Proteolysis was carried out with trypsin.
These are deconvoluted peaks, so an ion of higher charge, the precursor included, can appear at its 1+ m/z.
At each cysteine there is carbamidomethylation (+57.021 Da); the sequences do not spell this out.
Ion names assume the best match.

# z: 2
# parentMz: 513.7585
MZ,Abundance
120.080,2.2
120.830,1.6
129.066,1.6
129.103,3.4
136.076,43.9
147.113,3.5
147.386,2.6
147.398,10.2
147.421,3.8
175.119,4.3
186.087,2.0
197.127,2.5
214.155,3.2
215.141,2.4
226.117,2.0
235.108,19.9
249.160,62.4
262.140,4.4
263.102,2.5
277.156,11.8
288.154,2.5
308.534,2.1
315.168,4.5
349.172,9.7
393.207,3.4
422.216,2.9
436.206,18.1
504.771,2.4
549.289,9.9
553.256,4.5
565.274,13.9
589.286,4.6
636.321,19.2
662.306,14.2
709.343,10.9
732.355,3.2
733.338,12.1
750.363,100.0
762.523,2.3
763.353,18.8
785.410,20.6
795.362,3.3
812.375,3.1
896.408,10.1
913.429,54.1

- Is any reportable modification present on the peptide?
  No, there is none to report.

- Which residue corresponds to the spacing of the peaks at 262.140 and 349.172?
  The spacing of 87.032 matches serine (S), whose residue mass is 87.032.

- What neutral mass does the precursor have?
  1025.502 Da, found by subtracting 1.00728 from the m/z and multiplying the difference by 2.

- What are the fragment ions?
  {"129.103": "y1-H2O", "136.076": "imm(Y)", "147.113": "y1", "249.160": "a2", "262.140": "y2", "277.156": "b2", "288.154": "int(SLS)", "315.168": "int(NSL)", "349.172": "y3", "436.206": "y4", "549.289": "y5", "636.321": "y6", "732.355": "y7-H2O", "733.338": "y7-NH3", "750.363": "y7", "896.408": "y8-NH3", "913.429": "y8"}

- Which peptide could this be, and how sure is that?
  LYNSLSSDK (0.99)